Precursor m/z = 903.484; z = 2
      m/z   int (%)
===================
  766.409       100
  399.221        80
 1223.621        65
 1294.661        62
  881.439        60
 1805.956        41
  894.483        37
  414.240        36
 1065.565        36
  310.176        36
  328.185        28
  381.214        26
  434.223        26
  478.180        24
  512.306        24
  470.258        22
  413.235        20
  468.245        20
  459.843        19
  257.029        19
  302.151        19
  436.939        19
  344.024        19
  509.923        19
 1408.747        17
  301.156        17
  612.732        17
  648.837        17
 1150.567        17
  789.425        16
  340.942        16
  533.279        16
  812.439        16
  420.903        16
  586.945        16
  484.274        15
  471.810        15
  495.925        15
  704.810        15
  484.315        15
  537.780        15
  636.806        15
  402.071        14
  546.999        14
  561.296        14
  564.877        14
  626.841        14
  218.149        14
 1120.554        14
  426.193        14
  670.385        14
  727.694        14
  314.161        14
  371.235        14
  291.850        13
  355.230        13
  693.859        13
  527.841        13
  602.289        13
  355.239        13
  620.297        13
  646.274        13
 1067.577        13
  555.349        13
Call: EVVAIASAALDGFKTDAK (firm, 99%)
Calculated monoisotopic mass: 1804.9571 Da | Matched intensity: 49% | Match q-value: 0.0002 | Neutral mass: 1804.953 Da
Peak labels:
218.149: y2 +AK
434.223: y4 +TD
766.409: y7 +GFK
881.439: y8 +D
1065.565: y10 +AL
533.279: y10^2
1223.621: y12 +SA
1294.661: y13 +A
789.425: y16^2 +VAI
328.185: b3 +EVV
399.221: b4 +A
512.306: b5 +I
670.385: b7 +AS
812.439: b9 +AA
310.176: b3-H2O
381.214: b4-H2O
894.483: parent-H2O^2
1805.956: parent
355.230: internal-VAIA

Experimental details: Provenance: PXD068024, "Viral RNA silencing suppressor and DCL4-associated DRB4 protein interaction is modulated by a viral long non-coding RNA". The origin of the sample is Nicotiana benthamiana. The study searches for host protein partners of the beet necrotic yellow vein virus silencing suppressor p14 in Nicotiana benthamiana leaves. Partners were captured by anti-Flag immunoprecipitation of transiently expressed Flag-p14 (against untagged p14) and by TurboID proximity labelling of TurboID-EYFP-p14 (against TurboID-EYFP), three biological replicates per construct, followed by LC-MS/MS. The sample: material: leaf; treatment: TurboID-EYFP-p14 (bait); extract: streptavidin enrichment of biotinylated proteins; dose: 200 µM biotin; time: 40 h post-infiltration plus 6 h biotin; method: timsTOF Pro 2, DDA. Cleaved with trypsin.